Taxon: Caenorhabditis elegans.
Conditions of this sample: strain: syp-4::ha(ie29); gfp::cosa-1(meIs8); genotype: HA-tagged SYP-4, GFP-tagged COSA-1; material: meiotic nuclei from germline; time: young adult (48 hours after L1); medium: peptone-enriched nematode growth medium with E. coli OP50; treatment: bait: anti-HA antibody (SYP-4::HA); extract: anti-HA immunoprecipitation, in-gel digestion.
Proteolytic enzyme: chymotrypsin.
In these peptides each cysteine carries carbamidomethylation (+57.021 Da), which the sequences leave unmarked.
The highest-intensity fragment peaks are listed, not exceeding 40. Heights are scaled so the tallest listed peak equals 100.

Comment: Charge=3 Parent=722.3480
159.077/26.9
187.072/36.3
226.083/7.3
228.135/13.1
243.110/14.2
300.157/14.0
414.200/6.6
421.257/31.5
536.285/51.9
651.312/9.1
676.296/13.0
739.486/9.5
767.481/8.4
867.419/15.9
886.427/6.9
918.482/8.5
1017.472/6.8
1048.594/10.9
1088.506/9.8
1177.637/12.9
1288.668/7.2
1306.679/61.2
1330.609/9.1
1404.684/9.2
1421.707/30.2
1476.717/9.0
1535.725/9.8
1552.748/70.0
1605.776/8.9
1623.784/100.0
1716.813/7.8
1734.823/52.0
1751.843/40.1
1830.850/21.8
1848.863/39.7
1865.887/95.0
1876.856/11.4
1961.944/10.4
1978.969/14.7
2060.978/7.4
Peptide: DALNQAMDEEIKRDDRVF
Probability correct: 99%
PTMs: none
Chemical formula: C90H145N27O33S
Precursor error: +0.1 ppm
Matched intensity: 86%
Source protein: Pyruvate dehydrogenase E1 component subunit beta, mitochondrial (pdhb-1, O44451)
Position in protein: 29-46
Taxon: Caenorhabditis elegans
Residues the ladder does not order: D1-A2, I11-R13, R16-F18
Identified fragments: 1623.784 = y13 | 1865.887 = y15 | 1552.748 = y12 | 1306.679 = y10 | 1734.823 = y14-NH3 | 536.285 = y4 | 1751.843 = y14 | 1848.863 = y15-NH3 | 187.072 = b2 | 421.257 = y3 | 1421.707 = y11 | 159.077 = a2 | 867.419 = y14-H2O++ | 1978.969 = y16 | 243.110 = int(NQ) | 300.157 = b3 | 228.135 = int(LN) | 1177.637 = y9 | 1048.594 = y8 | 1961.944 = y16-NH3 | 1535.725 = y12-NH3 | 1404.684 = y11-NH3 | 651.312 = y5 | 1605.776 = y13-H2O | 918.482 = y7-NH3 | 1288.668 = y10-H2O | 414.200 = b4